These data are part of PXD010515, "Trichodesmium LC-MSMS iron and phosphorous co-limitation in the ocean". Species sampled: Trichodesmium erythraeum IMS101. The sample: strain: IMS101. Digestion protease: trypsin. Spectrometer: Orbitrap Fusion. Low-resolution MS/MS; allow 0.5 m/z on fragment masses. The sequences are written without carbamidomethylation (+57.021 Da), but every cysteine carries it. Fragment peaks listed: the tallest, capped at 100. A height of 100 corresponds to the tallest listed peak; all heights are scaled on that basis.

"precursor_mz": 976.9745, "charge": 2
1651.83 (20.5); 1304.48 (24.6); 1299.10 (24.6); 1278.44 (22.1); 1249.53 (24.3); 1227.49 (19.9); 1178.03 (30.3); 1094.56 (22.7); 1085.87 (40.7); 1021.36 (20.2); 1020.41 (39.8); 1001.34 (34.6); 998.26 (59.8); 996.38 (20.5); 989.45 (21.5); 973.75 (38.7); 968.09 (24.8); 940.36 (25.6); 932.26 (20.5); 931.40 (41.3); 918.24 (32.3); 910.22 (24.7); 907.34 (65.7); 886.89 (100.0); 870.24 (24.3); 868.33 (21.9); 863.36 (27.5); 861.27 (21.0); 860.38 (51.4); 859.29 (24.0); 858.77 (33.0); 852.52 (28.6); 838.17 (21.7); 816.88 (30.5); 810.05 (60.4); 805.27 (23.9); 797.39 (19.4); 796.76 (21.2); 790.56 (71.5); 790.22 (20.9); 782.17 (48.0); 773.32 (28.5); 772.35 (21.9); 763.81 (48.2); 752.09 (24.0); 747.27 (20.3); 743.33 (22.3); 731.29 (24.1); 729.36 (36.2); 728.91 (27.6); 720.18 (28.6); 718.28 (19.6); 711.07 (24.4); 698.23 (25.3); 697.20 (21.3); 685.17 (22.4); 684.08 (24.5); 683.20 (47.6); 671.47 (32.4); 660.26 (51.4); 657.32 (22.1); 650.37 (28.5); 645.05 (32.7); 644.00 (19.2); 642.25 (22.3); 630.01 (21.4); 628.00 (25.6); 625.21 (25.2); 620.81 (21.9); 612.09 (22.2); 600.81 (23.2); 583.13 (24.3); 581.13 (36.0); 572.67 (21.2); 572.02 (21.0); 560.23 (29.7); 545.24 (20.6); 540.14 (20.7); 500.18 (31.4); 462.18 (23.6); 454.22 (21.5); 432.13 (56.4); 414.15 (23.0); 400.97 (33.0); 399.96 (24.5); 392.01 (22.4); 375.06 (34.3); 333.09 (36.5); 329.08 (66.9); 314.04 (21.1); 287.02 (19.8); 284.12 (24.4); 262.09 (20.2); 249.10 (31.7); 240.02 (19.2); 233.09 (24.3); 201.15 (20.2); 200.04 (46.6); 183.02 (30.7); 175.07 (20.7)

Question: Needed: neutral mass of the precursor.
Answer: Neutral mass = 2 × (m/z − 1.00728) = 1951.934 Da.

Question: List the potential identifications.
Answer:
#1 AQESSENLYASIDLVADK [0.99]

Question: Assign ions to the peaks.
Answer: b2-NH3+ 183.02; b2+ 200.04; y2+ 262.09; b3+ 329.08; y3+ 333.09; y4-H2O+ 414.15; y4+ 432.13; y5+ 545.24; y6-H2O+ 642.25; y6+ 660.26; a7+ 718.28; y7+ 773.32; b8+ 859.29; y8+ 860.38; y8+ isotope 861.27; y9+ 931.40; y9+ isotope 932.26; prec-H2O++ 968.09; y10+ 1094.56

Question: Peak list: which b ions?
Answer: b2, b3 and b8.

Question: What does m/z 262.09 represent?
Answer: The peak at m/z 262.09 is assigned to y2+, which represents the last 2 residues (DK), charge 1+.